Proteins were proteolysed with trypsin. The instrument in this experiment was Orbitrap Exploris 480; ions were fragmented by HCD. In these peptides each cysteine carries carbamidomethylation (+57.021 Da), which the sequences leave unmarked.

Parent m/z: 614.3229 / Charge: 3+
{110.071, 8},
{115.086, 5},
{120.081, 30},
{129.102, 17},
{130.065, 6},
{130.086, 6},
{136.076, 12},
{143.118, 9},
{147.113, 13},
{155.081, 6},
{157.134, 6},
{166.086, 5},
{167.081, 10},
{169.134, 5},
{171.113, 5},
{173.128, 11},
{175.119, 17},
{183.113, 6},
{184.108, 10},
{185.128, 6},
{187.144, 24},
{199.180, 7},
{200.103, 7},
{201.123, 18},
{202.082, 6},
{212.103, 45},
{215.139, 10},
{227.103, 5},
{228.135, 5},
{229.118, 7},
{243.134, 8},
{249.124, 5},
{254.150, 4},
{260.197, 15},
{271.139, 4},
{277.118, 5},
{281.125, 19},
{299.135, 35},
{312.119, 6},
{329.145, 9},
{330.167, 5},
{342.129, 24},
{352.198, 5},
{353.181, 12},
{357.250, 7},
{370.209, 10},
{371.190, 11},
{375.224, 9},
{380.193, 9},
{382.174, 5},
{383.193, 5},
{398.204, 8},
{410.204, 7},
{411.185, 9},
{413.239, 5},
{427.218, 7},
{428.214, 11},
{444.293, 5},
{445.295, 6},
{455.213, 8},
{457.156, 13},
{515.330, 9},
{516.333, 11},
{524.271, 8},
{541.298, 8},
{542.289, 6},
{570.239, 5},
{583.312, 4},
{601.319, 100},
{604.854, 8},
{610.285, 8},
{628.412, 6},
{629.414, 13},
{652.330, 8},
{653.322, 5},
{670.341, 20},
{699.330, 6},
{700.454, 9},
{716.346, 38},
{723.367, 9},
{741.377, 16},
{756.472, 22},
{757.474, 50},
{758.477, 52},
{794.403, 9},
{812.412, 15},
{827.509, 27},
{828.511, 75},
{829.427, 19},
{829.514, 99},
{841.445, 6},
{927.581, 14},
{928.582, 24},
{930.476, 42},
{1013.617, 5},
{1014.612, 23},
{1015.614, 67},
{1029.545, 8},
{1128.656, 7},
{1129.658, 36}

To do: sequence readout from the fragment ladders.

The precursor ion at m/z 614.3229 carries charge 3+, so its neutral mass is 1839.947 Da.

y series from the C-terminal end, starting value H2O + H+ (19.018):
y1 147.113: +128.095 = K
y2 260.197: +113.084 = L/I
y3 375.224: +115.027 = D
y5 601.319: +226.095 = a mass that would fit E + P
y6 716.346: +115.027 = D
y7 829.427: +113.081 = L/I
y8 930.476: +101.049 = T
y9 1029.545: +99.069 = V
Going from the last y ion to the whole peptide (MH+): 811.41 = an unassigned stretch

b series, read from the N-terminus, beginning at a proton (1.007):
b2 200.103: +199.096 = a mass that would fit A + Q
b3 329.145: +129.042 = E
b4 428.214: +99.069 = V
b5 541.298: +113.084 = L/I
b6 670.341: +129.043 = E
b7 741.377: +71.036 = A
b8 812.412: +71.035 = A

Reading, N- to C-terminus: [199.096 Da]EVLEAAVTLD[226.095 Da]DLK (unresolved stretches are given as masses). Leu and Ile weigh the same, so both are written L.

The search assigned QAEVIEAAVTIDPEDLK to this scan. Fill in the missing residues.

The gap of 199.096 is QA, calculated 199.096.
The gap of 226.095 is PE, calculated 226.095.
Calculated mass 1839.947 Da; observed 1839.947 Da.

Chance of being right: 0.99
Peak identities: y1-H2O at 129.102, y1-NH3 at 130.086, y1 at 147.113, b2 at 200.103, y2 at 260.197, b3-NH3 at 312.119, b3 at 329.145, int(TID) at 330.167, int(DPE) at 342.129, int(EAAV) at 371.190, y3 at 375.224, b4-H2O at 410.204, b4-NH3 at 411.185, int(AEVI) at 413.239, int(TIDP) at 427.218, b4 at 428.214, int(IDPE) at 455.213, int(DPED) at 457.156, b5-NH3 at 524.271, b5 at 541.298, y5-H2O at 583.312, y5 at 601.319, b6-H2O at 652.330, b6 at 670.341, y6 at 716.346, b7-H2O at 723.367, b7 at 741.377, b8-H2O at 794.403, b8 at 812.412, y7 at 829.427, y8 at 930.476, y9 at 1029.545